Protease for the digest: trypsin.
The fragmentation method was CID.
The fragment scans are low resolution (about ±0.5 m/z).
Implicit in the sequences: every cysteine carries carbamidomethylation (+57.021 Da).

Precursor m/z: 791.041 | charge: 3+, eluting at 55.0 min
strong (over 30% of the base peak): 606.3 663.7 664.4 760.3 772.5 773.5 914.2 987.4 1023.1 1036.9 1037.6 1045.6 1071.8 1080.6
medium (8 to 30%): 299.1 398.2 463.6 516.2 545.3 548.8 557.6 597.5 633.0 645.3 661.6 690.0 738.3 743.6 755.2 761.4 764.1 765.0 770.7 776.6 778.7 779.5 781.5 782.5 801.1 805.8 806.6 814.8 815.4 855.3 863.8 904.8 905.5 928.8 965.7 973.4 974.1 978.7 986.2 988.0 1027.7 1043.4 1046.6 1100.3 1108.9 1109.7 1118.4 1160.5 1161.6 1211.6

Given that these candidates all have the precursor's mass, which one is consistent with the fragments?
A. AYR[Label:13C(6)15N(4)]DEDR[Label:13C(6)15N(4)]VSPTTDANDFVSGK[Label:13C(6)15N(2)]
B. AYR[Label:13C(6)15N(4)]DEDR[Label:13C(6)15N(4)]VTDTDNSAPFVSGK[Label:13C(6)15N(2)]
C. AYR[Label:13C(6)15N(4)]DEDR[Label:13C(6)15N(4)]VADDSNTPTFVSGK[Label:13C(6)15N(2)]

(C)

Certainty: 0.99
Annotation: [(663.7, "b11(2+)"), (606.3, "b10(2+)"), (1045.6, "y10"), (760.3, "b6"), (1036.9, "b18(2+)"), (987.4, "b17(2+)"), (1080.6, "b19(2+)"), (914.2, "b16(2+)"), (806.6, "y15(2+)"), (1160.5, "y11"), (1108.9, "b20(2+)"), (743.6, "y7"), (814.8, "b14(2+)"), (645.3, "b5"), (863.8, "b15(2+) or y16(2+)"), (761.4, "b6 iso1"), (516.2, "b4"), (1046.6, "y10 iso1"), (299.1, "y3"), (597.5, "b10-H2O(2+)"), (986.2, "y18(2+)"), (545.3, "y5"), (928.8, "y17(2+)"), (1161.6, "y11 iso1"), (463.6, "b7(2+)"), (548.8, "b9(2+)"), (1211.6, "b10"), (398.2, "y4")]